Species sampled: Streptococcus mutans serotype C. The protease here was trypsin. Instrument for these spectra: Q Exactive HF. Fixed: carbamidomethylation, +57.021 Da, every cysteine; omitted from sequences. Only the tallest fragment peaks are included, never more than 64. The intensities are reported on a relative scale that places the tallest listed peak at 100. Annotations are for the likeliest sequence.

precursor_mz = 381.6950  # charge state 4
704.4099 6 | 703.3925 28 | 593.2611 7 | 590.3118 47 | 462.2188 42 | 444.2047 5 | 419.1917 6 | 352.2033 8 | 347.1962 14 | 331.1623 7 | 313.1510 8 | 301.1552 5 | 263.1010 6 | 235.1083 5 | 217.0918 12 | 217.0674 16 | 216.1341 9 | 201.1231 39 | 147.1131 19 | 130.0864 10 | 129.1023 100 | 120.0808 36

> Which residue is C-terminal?
Residue: lysine (K).

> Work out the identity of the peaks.
129.1023 y1-H2O
590.3118 y5
462.2188 y4
120.0808 immonium F
703.3925 y6
147.1131 y1
347.1962 y3
130.0864 y1-NH3
216.1341 b2
352.2033 y6++
313.1510 b3-H2O
331.1623 b3
593.2611 b5
263.1010 int DF
235.1083 int DF-CO
444.2047 y4-H2O

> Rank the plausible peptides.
{"SKDFDDIIKDAEK": "99%"}